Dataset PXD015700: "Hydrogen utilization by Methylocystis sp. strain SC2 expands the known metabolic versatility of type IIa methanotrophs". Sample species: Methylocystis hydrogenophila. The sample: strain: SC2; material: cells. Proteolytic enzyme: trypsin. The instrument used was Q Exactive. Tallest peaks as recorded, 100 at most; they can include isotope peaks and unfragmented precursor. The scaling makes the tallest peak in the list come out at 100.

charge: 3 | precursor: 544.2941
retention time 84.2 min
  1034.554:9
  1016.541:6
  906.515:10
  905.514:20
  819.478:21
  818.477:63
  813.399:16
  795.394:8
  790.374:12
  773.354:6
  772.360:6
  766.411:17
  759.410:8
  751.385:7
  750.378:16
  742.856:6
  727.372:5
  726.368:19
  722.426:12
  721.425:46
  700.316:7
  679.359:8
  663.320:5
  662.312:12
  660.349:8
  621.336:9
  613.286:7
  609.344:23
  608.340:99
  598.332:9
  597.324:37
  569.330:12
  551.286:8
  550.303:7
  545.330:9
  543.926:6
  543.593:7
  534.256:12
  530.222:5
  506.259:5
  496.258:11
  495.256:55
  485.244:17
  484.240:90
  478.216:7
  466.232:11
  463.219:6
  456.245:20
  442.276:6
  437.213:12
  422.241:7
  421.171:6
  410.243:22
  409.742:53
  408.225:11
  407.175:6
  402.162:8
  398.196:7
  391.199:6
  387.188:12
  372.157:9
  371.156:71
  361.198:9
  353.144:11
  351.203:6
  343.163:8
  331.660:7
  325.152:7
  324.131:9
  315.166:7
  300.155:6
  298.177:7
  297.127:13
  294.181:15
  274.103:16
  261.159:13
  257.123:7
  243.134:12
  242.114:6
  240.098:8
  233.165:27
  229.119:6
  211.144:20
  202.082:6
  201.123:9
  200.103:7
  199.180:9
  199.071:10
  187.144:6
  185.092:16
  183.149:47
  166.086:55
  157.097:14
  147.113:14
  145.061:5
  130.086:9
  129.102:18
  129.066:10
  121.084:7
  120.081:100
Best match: PSGEIIESPIISNFK (99%)
Modifications: none
Chemical formula: C74H119N17O24
Precursor mass error: -0.6 ppm
Explained intensity: 71%
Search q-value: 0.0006
Neutral mass: 1629.860 Da
Order not fixed by the main ion series: P1-S2
Labelled peaks: 120.081: Imm-F, 608.340: y5, 484.240: b5, 371.156: b4, 818.477: y7, 495.256: y4, 409.742: y7^2+, 183.149: int(PI-CO), 721.425: y6, 597.324: b6, 609.344: y5 13C, 410.243: y7^2+ 13C, 819.478: y7 13C, 456.245: a5, 211.144: int(PI), 905.514: y8, 726.368: b7, 129.102: y1-H2O, 485.244: b5 13C, 274.103: int(SGE), 185.092: b2, 813.399: b8, 294.181: y2, 157.097: a2, 147.113: y1, 722.426: y6 13C, 387.188: int(SGEI), 243.134: int(EI), 569.330: a6, 408.225: y3, 496.258: y4 13C, 466.232: b5-H2O, 353.144: b4-H2O, 906.515: y8 13C, 372.157: b4 13C, 130.086: y1-NH3, 201.123: int(IS), 1034.554: y9, 598.332: b6 13C, 795.394: b8-H2O, 343.163: a4, 121.084: Imm-F 13C, 298.177: int(SPI), 315.166: int(ISN), 300.155: int(GEI), 1016.541: y9-H2O, 242.114: b3, 391.199: y3-NH3, 202.082: int(SN), 727.372: b7 13C, 145.061: int(SG)